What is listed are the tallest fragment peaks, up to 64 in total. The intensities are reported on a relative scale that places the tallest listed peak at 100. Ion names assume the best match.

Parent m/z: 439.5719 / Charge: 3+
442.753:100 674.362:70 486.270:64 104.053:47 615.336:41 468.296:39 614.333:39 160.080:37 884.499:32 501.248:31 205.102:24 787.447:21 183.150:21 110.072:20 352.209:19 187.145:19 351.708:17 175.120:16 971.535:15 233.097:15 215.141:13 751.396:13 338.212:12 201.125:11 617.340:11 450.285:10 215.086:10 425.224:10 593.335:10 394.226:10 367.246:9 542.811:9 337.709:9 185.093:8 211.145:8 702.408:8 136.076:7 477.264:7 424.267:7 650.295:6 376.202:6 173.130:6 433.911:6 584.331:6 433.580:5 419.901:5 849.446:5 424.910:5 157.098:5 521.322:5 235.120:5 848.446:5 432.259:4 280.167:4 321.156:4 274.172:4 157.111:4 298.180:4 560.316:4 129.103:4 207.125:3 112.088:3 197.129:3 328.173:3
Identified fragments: y1 at 175.120 | y3 at 432.259 | y4 at 560.316 | y5 at 617.340 | y6 at 674.362 | y7 at 787.447 | y7 2+ at 394.226 | y8 at 884.499 | y8 2+ at 442.753 | y9 at 971.535 | y9 2+ at 486.270 | y10 2+ at 542.811 | y11 2+ at 593.335 | b2 at 233.097 | y9-H2O 2+ at 477.264 | y11-H2O 2+ at 584.331 | b2-H2O at 215.086 | b3-H2O at 328.173 | a2 at 205.102 | internal SP-CO at 157.098 | internal LS-CO at 173.130 | internal PI-CO at 183.150 | internal SP at 185.093 | internal TL-CO at 187.145 | internal TL-H2O at 197.129 | internal LS at 201.125 | internal PI at 211.145 | internal TL at 215.141 | internal LSP-H2O at 280.167 | internal LSP at 298.180 | M immonium at 104.053 | R-NH3 immonium at 112.088
Peptide: MTLSPIGGQKER (prob. 0.90)
Monoisotopic mass: 1315.6918 Da
Precursor error: +1.6 ppm
Matched intensity: 59%
Backbone bonds with an ion: 10 of 11
Protein match: 30S ribosomal protein S1 (C3Y92_12240, A0A4P6HRL5)
Neutral mass: 1315.694 Da
Probably mixed in: RPLTPHLYYR, charge 3, m/z 439.25; its peaks: b3 at 367.246 | b4 at 468.296 | y3 at 501.248 | y4 at 614.333 | b6 at 702.408 | y5 at 751.396 | y6 at 848.446

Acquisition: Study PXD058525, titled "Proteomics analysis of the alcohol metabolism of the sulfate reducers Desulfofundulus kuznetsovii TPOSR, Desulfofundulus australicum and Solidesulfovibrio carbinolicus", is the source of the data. Sample conditions: material: cells; genotype: wild type; treatment: electron donor: ethanol; dose: 20 mM; medium: sulfate basal medium with cobalt and vitamin B12; time: mid-exponential phase. Proteolytic enzyme: trypsin. Run on Orbitrap Exploris 480, fragmented with HCD.